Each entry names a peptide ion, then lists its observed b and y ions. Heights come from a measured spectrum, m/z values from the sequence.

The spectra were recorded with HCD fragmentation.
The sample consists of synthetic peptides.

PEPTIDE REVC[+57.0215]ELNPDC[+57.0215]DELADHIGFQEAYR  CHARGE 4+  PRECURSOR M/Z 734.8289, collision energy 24
{679.299, 100} [y17+++]
{1018.444, 99} [y17++]
{674.293, 84} [b5]
{901.420, 60} [b7]
{787.377, 36} [b6]
{912.404, 21} [y15++]
{884.388, 18} [y22+++]
{1075.466, 17} [y18++]
{870.410, 16} [y7]
{717.313, 16} [y18+++]
{385.219, 15} [b3]
{545.250, 14} [b4]
{832.389, 12} [y14++]
{969.918, 12} [y16++]
{710.354, 10} [y12++]
{394.192, 10} [b6++]
{337.650, 9} [b5++]
{653.812, 9} [y11++]
{774.876, 7} [y13++]
{618.294, 5} [y10++]
{451.213, 5} [b7++]
{538.262, 5} [y4]
{983.495, 4} [y8]
{666.321, 4} [y5]
{175.119, 4} [y1]
{1235.580, 3} [y10]
{560.780, 3} [y9++]
{608.605, 2} [y15+++]
{1120.553, 2} [y9]
{1306.617, 2} [y11]
{286.151, 2} [b2]
{813.389, 2} [y6]
{273.129, 2} [b4++]
{409.219, 2} [y3]

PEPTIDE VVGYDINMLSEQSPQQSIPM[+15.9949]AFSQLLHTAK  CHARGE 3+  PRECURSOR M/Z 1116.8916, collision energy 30
{1359.709, 100} [y12]
{680.358, 79} [y12++]
{199.144, 39} [b2]
{897.515, 30} [y8]
{456.257, 29} [y4]
{256.166, 21} [b3]
{534.256, 19} [b5]
{569.341, 18} [y5]
{1044.584, 15} [y9]
{1115.621, 15} [y10]
{319.198, 15} [y3]
{957.001, 14} [y17++]
{647.340, 12} [b6]
{892.423, 12} [b8]
{682.425, 7} [y6]
{1172.584, 7} [y21++]
{1000.517, 7} [y18++]
{761.383, 6} [b7]
{1005.507, 6} [b9]
{1472.793, 6} [y13]
{1559.825, 5} [y14]

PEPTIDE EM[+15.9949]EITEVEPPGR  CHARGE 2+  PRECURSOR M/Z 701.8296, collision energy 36
{426.246, 100} [y4]
{884.447, 54} [y8]
{654.357, 18} [y6]
{555.289, 17} [y5]
{783.400, 17} [y7]
{277.085, 17} [b2]
{1126.574, 12} [y10]
{406.128, 10} [b3]
{997.531, 10} [y9]
{175.119, 9} [y1]
{329.193, 7} [y3]
{232.140, 2} [y2]

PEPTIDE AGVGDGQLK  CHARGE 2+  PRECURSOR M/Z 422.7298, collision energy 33
{617.325, 100} [y6]
{445.277, 20} [y4]
{260.197, 16} [y2]
{773.415, 15} [y8]
{560.304, 14} [y5]
{716.394, 10} [y7]
{129.066, 10} [b2]
{147.113, 9} [y1]
{228.134, 5} [b3]
{358.701, 4} [y7++]
{388.255, 2} [y3]
{285.156, 1} [b4]
{457.204, 1} [b6]
{387.211, 1} [y8++]
{400.183, 1} [b5]

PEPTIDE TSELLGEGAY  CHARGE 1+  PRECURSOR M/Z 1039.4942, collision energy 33
{318.130, 100} [b3]
{431.214, 86} [b4]
{189.087, 20} [b2]
{182.081, 17} [y1]
{544.298, 15} [b5]
{609.288, 12} [y6]
{310.140, 9} [y3]
{601.319, 8} [b6]
{496.204, 7} [y5]
{253.118, 7} [y2]
{730.362, 4} [b7]
{787.383, 4} [b8]
{439.182, 4} [y4]
{722.372, 3} [y7]
{858.420, 2} [b9]

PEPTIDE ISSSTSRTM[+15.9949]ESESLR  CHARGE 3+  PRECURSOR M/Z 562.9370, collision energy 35
{787.360, 100} [y14++]
{743.844, 80} [y13++]
{201.123, 29} [b2]
{700.328, 22} [y12++]
{175.119, 18} [y1]
{656.812, 14} [y11++]
{375.235, 13} [y3]
{606.288, 12} [y10++]
{591.310, 10} [y5]
{562.772, 5} [y9++]
{720.352, 5} [y6]
{563.267, 4} [b6]
{484.229, 4} [b9++]
{504.278, 3} [y4]
{288.203, 2} [y2]
{968.435, 2} [y8]
{867.388, 1} [y7]
{1399.601, 1} [b13]
{1312.568, 1} [b12]

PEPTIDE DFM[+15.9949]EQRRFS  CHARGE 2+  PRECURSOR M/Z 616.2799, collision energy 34
{558.766, 100} [y8++]
{347.193, 79} [y5++]
{263.103, 36} [b2]
{490.224, 20} [b7++]
{409.219, 20} [y3]
{563.759, 16} [b8++]
{411.714, 16} [y6++]
{106.050, 10} [y1]
{410.138, 9} [b3]
{253.118, 9} [y2]
{822.422, 2} [y6]
{485.232, 2} [y7++]
{565.320, 2} [y4]
{539.181, 2} [b4]

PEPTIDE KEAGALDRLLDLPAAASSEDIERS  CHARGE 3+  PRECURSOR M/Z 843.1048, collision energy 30
{591.828, 100} [b11++]
{1135.585, 93} [y22++]
{648.370, 73} [b12++]
{922.411, 69} [y8]
{616.791, 67} [y12++]
{993.448, 61} [y9]
{1232.575, 49} [y12]
{1064.485, 47} [y10]
{1200.106, 43} [y23++]
{732.414, 41} [b14++]
{767.933, 40} [b15++]
{835.379, 38} [y7]
{1182.648, 31} [b11]
{803.452, 31} [b16++]
{504.278, 30} [y4]
{1295.732, 28} [b12]
{696.896, 27} [b13++]
{1100.066, 26} [y21++]
{619.305, 21} [y5]
{921.981, 19} [y17++]
{534.314, 17} [b10++]
{1345.659, 14} [y13]
{748.347, 12} [y6]
{258.145, 12} [b2]
{329.182, 11} [b3]
{1036.037, 10} [y19++]
{262.151, 10} [y2]
{846.968, 10} [b17++]
{673.333, 8} [y13++]
{391.194, 7} [y3]
{1071.556, 7} [y20++]
{457.241, 6} [b5]
{979.495, 6} [y18++]
{1012.518, 6} [b20++]
{1067.621, 5} [b10]
{570.325, 4} [b6]
{477.772, 4} [b9++]
{685.352, 4} [b7]
{386.203, 3} [b4]
{890.484, 3} [b18++]
{421.230, 3} [b8++]
{954.537, 3} [b9]
{497.228, 2} [y9++]
{461.709, 1} [y8++]